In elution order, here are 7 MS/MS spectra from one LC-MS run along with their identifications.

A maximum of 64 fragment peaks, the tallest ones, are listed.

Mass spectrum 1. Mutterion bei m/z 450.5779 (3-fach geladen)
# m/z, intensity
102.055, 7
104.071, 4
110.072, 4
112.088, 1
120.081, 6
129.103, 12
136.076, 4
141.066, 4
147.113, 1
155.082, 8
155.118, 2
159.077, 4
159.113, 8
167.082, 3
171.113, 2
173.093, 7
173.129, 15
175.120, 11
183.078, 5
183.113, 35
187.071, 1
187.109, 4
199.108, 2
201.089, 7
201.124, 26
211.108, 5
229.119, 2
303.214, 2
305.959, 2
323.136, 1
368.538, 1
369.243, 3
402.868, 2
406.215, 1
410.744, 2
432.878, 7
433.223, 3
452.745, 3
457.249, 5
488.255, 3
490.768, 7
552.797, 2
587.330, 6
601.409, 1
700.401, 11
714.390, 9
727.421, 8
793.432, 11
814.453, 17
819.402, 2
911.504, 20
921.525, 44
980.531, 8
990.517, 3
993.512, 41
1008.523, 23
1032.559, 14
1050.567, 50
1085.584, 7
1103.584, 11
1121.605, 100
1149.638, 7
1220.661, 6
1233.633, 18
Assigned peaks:
m/z 102.055: a1
m/z 112.088: imm R-NH3
m/z 120.081: imm F
m/z 129.103: y1-H2O
m/z 147.113: y1
m/z 171.113: internal VA
m/z 173.093: internal AE-CO
m/z 183.078: internal AE-H2O
m/z 201.089: internal AE
m/z 201.124: a2
m/z 211.108: b2-H2O
m/z 229.119: b2
m/z 303.214: y2
m/z 410.744: y6^2+
m/z 552.797: y9-NH3^2+
m/z 921.525: y7
m/z 1032.559: y8-H2O
m/z 1050.567: y8
m/z 1103.584: y9-H2O
m/z 1121.605: y9
m/z 1220.661: y10
Match: EVAETVFRDRK
Estimated confidence: high, 99%
Other candidates: -
Order not shown by the fragments: V6-D9

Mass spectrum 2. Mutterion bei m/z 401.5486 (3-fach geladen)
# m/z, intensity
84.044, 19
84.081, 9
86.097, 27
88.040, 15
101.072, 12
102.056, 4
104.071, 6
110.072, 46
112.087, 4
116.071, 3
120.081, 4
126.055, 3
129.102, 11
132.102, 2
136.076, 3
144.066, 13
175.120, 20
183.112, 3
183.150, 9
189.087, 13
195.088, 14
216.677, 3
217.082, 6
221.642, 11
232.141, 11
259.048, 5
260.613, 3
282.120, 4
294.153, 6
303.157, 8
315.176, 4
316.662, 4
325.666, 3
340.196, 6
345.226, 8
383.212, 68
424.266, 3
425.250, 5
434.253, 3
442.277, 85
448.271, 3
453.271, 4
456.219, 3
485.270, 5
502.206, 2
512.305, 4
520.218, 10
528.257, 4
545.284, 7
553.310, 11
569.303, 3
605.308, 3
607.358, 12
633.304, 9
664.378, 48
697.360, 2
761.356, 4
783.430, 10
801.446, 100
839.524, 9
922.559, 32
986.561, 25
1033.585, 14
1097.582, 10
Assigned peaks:
m/z 84.044: imm Q-NH3
m/z 86.097: imm L/I
m/z 88.040: a1
m/z 101.072: imm Q
m/z 112.087: imm R-NH3
m/z 175.120: y1
m/z 189.087: a2
m/z 217.082: b2
m/z 221.642: y4^2+
m/z 232.141: y2
m/z 260.613: b4^2+
m/z 345.226: y3
m/z 424.266: y4-H2O
m/z 425.250: y4-NH3
m/z 442.277: y4
m/z 456.219: b4-CH4SO
m/z 485.270: y8-NH3^2+
m/z 502.206: b4-H2O
m/z 520.218: b4
m/z 545.284: internal M[Oxidation]RLQ
m/z 553.310: y5-NH3
m/z 569.303: b5-CH4SO
m/z 605.308: a5
m/z 633.304: b5
m/z 697.360: b6-CH4SO
m/z 761.356: b6
m/z 839.524: y7
m/z 922.559: y8-CH4SO
m/z 986.561: y8
Match: DTM[Oxidation]RLQPIGR
Estimated confidence: high, 99%
Other candidates: -
Order not shown by the fragments: D1-T2

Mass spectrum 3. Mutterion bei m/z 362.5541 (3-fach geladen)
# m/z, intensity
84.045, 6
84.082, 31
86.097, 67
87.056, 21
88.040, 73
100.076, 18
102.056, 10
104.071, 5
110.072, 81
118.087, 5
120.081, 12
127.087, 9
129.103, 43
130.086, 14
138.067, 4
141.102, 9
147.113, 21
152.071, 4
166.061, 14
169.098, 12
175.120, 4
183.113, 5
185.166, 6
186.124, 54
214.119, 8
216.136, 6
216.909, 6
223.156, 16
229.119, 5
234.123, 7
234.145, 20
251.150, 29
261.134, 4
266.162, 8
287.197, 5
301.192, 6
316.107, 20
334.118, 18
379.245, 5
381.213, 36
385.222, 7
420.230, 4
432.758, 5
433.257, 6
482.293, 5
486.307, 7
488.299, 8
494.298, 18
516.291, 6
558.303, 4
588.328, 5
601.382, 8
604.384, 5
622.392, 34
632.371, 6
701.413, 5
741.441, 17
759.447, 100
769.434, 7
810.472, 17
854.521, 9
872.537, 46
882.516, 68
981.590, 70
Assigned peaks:
m/z 84.082: imm K-NH3
m/z 86.097: imm L/I
m/z 87.056: a1
m/z 110.072: imm H
m/z 120.081: imm F
m/z 129.103: y1-H2O
m/z 130.086: y1-NH3
m/z 147.113: y1
m/z 186.124: a2
m/z 214.119: b2
m/z 216.136: y2-H2O
m/z 223.156: internal IH-CO
m/z 234.145: y2
m/z 251.150: internal IH
m/z 266.162: internal HK
m/z 379.245: internal IHK
m/z 381.213: y3
m/z 486.307: y8^2+
m/z 494.298: y4
m/z 604.384: y5-H2O
m/z 622.392: y5
m/z 741.441: y6-H2O
m/z 759.447: y6
m/z 854.521: y7-H2O
m/z 872.537: y7
Match: NVIHKIFSK
Estimated confidence: high, 99%
Other candidates: -
Order not shown by the fragments: none

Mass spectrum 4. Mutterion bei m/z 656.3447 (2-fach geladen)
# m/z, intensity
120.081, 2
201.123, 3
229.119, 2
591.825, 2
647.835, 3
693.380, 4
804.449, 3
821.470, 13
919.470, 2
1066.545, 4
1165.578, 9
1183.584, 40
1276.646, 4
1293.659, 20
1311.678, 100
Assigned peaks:
m/z 120.081: imm F
m/z 201.123: a2
m/z 229.119: b2
m/z 591.825: y9^2+
m/z 647.835: precursor-NH3^2+
m/z 804.449: y6-NH3
m/z 821.470: y6
m/z 919.470: y7-NH3
m/z 1066.545: y8-NH3
m/z 1165.578: b9
m/z 1311.678: precursor
Match: EVFDFSQRRK
Estimated confidence: fairly high, 90%
Other candidates: -
Order not shown by the fragments: F3-D4, F5-R9

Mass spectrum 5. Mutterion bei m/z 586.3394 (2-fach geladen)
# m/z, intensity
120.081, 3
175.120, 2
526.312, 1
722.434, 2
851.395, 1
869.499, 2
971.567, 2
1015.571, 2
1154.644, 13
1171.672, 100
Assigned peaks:
m/z 120.081: imm F
m/z 175.120: y1
m/z 526.312: b5
m/z 722.434: b7
m/z 869.499: b8
m/z 1015.571: y9
m/z 1171.672: precursor
Match: RGQLAPVFQR
Estimated confidence: fairly high, 90%
Other candidates: -
Order not shown by the fragments: G2-A5, P6-V7

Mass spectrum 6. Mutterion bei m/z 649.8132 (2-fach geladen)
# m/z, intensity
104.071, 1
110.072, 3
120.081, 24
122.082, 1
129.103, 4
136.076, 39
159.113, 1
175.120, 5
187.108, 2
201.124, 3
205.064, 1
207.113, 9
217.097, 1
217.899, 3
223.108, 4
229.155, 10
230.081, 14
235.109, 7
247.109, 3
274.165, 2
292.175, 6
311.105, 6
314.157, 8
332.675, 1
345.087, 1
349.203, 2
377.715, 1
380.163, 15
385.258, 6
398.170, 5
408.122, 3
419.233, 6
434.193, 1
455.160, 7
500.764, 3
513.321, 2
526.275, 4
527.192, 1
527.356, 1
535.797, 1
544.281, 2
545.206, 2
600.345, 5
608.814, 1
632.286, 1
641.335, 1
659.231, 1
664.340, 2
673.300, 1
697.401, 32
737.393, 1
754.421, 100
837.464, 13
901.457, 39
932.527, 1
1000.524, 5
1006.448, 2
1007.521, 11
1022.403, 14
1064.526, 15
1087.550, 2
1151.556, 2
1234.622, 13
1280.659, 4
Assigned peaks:
m/z 120.081: imm F
m/z 136.076: imm Y
m/z 205.064: internal M[Oxidation]G
m/z 207.113: a2
m/z 217.097: b2-H2O
m/z 229.155: y2
m/z 235.109: b2
m/z 311.105: internal YM[Oxidation]
m/z 349.203: y6^2+
m/z 377.715: y7^2+
m/z 380.163: b3-H2O
m/z 385.258: y3
m/z 398.170: b3
m/z 455.160: internal SYM[Oxidation]G
m/z 513.321: y4
m/z 527.192: b4-H2O
m/z 545.206: b4
m/z 600.345: y5
m/z 697.401: y6
m/z 737.393: y7-NH3
m/z 754.421: y7
m/z 837.464: y8-CH4SO
m/z 901.457: y8
m/z 1000.524: y9-CH4SO
m/z 1064.526: y9
m/z 1087.550: y10-CH4SO
m/z 1151.556: y10
Match: FSYM[Oxidation]GPSQRPL
Estimated confidence: high, 99%
Other candidates: -
Order not shown by the fragments: P10-L11

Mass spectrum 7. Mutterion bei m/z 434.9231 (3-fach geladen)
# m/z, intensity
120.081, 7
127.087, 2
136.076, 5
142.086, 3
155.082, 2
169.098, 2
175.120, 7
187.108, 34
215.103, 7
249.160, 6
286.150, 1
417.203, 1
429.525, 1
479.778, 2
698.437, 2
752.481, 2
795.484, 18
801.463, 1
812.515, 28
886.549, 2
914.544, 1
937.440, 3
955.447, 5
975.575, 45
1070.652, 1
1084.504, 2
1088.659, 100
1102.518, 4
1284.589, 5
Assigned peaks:
m/z 136.076: imm Y
m/z 169.098: internal PA
m/z 175.120: y1
m/z 187.108: a2
m/z 215.103: b2
m/z 479.778: y8-NH3^2+
m/z 698.437: y6-NH3
m/z 795.484: y7-NH3
m/z 812.515: y7
m/z 975.575: y8
m/z 1070.652: y9-H2O
m/z 1088.659: y9
Match: DVIYPARISLR
Estimated confidence: fairly high, 90%
Other candidates: -
Order not shown by the fragments: D1-V2, P5-L10

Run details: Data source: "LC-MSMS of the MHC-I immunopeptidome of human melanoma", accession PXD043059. The biological source of the sample is Homo sapiens. Experimental condition: extract: MHC class I immunoprecipitated peptides. Which protease was used? None; the peptides were measured undigested. Spectra from orbitrap.